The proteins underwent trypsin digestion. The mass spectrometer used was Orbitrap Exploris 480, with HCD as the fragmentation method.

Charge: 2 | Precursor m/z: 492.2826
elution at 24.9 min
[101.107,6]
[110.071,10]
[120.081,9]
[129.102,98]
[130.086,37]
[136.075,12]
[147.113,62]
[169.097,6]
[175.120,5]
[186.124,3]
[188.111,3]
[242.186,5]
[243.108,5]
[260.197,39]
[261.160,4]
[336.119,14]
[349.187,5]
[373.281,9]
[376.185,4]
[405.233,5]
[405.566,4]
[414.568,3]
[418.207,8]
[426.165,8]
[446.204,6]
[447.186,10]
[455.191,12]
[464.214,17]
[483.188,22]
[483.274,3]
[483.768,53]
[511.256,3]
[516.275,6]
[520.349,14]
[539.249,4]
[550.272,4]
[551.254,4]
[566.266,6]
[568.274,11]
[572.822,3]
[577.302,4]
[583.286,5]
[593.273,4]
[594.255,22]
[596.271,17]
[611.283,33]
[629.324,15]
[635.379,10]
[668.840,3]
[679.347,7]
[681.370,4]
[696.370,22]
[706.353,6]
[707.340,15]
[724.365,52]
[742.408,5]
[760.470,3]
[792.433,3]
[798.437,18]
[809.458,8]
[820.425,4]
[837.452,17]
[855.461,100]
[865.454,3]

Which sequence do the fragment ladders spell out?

The precursor, m/z 492.2826 with charge state 2+, has neutral mass 982.551 Da.

Series: y; read from: C-terminus; start: water plus a proton (19.018):
y1 147.113: +128.095 = K
y2 260.197: +113.084 = L/I
y3 373.281: +113.084 = L/I
y4 520.349: +147.068 = F
y5 635.379: +115.030 = D
y6 798.437: +163.058 = Y
y7 855.461: +57.024 = G
From the last y ion to the intact peptide (MH+): 128.10 = K

The b ions, taken from the N-terminus, build up from a proton (1.007):
b2 186.124: +185.117 = possibly G + K
b3 349.187: +163.063 = Y
b4 464.214: +115.027 = D
b5 611.283: +147.069 = F
b6 724.365: +113.082 = L/I
b7 837.452: +113.087 = L/I
End of the b ladder to MH+ - H2O: 128.10 = K

Matched peptide: KGYDFILK. Calculated mass: 982.549 Da. These steps cannot tell L from I.

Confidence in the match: very strong, 99%
Annotation: 101.107 -> a1 | 120.081 -> Imm-F | 129.102 -> y1-H2O | 130.086 -> y1-NH3 | 136.075 -> Imm-Y | 147.113 -> y1 | 169.097 -> b2-NH3 | 186.124 -> b2 | 242.186 -> y2-H2O | 260.197 -> y2 | 261.160 -> int(FI) | 336.119 -> int(GYD) | 349.187 -> b3 | 373.281 -> y3 | 376.185 -> int(DFI) | 426.165 -> int(YDF) | 446.204 -> b4-H2O | 447.186 -> b4-NH3 | 464.214 -> b4 | 483.188 -> int(GYDF) | 483.274 -> precursor-H2O 2+ | 483.768 -> precursor-NH3 2+ | 520.349 -> y4 | 539.249 -> int(YDFI) | 583.286 -> a5 | 593.273 -> b5-H2O | 594.255 -> b5-NH3 | 611.283 -> b5 | 635.379 -> y5 | 696.370 -> a6 | 706.353 -> b6-H2O | 707.340 -> b6-NH3 | 724.365 -> b6 | 798.437 -> y6 | 809.458 -> a7 | 820.425 -> b7-NH3 | 837.452 -> b7 | 855.461 -> y7